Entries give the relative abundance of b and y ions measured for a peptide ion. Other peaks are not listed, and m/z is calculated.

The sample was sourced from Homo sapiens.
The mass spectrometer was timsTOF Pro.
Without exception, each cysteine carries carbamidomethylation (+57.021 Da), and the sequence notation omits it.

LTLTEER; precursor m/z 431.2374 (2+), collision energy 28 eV
647.336/1000 "y5"
748.384/577 "y6"
534.252/460 "y4"
304.162/331 "y2"
687.356/316 "b6"
433.204/156 "y3"

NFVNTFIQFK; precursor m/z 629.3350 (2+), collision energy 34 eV
361.187/1000 "b3"
422.240/976 "y3"
535.324/821 "y4"
897.483/786 "y7"
682.392/702 "y5"
996.551/690 "y8"
783.440/583 "y6"

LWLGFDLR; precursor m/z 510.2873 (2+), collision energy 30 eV
720.404/1000 "y6"
906.483/582 "y7"
550.298/455 "y4"
413.255/430 "b3"
607.320/291 "y5"

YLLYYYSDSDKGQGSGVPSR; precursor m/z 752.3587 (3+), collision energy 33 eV
277.155/1000 "b2"
262.151/869 "y2"
966.461/832 "b7"
1046.503/745 "y19²⁺"
989.961/664 "y18²⁺"

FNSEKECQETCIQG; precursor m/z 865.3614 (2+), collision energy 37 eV
578.260/1000 "y5"
1152.463/890 "b9"
1468.604/708 "y12"
735.331/693 "b6"
1253.510/677 "b10"
707.303/669 "y6"
1252.530/551 "y10"
895.361/417 "b7"
1526.625/370 "b12"